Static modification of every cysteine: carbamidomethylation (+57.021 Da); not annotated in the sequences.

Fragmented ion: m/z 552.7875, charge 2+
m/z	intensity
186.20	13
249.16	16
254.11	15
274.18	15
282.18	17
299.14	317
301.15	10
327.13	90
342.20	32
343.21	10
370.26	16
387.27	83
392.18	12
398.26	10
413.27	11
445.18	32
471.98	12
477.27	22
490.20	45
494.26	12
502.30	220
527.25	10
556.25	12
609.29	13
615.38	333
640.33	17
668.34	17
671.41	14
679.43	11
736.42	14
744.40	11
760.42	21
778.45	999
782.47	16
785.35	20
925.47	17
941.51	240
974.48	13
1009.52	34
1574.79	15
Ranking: {"YYYLDLVR": "almost certain"}
Monoisotopic mass: 1103.5651 Da | Precursor error: -4.3 ppm | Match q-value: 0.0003 | Species: Flavobacterium johnsoniae | Measured neutral mass: 1103.560 Da | Stretches of unproven order: V7-R8
Marked peaks: 274.18 = y2, 299.14 = a2, 327.13 = b2, 342.20 = int LDL, 387.27 = y3, 392.18 = int YLD, 490.20 = b3, 502.30 = y4, 615.38 = y5, 778.45 = y6, 941.51 = y7

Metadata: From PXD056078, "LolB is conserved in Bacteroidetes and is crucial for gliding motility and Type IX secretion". Material from Flavobacterium johnsoniae was analysed. Cleaved with trypsin. Spectra were acquired on timsTOF Pro.